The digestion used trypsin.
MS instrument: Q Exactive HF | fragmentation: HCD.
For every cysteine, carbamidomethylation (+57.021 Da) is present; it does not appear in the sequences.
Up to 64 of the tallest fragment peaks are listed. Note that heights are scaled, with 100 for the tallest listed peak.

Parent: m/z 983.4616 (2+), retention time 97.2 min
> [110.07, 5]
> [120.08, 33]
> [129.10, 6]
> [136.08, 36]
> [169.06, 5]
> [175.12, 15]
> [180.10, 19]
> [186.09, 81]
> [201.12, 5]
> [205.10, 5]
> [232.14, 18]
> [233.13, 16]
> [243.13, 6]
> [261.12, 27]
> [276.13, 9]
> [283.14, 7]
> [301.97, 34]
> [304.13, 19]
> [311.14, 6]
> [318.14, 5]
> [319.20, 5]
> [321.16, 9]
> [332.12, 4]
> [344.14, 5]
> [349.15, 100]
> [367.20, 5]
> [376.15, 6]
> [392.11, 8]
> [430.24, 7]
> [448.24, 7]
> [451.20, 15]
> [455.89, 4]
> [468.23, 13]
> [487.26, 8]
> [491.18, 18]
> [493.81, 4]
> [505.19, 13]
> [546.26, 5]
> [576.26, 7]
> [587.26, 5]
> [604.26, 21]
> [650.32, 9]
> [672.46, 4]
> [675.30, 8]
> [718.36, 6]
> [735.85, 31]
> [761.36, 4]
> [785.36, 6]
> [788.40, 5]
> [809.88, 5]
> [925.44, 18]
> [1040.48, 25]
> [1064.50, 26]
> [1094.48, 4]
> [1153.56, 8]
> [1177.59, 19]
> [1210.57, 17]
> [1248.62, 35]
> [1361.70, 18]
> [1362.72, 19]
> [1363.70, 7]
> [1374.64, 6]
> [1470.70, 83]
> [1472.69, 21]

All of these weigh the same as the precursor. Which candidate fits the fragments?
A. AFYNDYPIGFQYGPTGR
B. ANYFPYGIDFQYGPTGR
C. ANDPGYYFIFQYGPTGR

Selected: B, ANYFPYGIDFQYGPTGR.

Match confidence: 99%
Fragment ions: 175.12 y1, 232.14 y2, 430.24 y4, 487.26 y5, 650.32 y6, 925.44 y8, 1040.48 y9, 1153.56 y10, 1210.57 y11, 1470.70 y13, 735.85 y13(2+), 186.09 b2, 349.15 b3, 761.36 y7-NH3, 169.06 b2-NH3, 332.12 b3-NH3, 321.16 a3, 276.13 FQ internal, 283.14 YF-CO internal, 311.14 YF internal, 318.14 PYG internal, 546.26 PYGID internal, 120.08 imm. F, 136.08 imm. Y
Probably co-isolated: IM[Oxidation]DEVIAISSEEAIETAK/2 at m/z 983.00, with 261.12 b2, 319.20 y3, 376.15 b3, 448.24 y4, 604.26 b5, 1177.59 y11, 1248.62 y12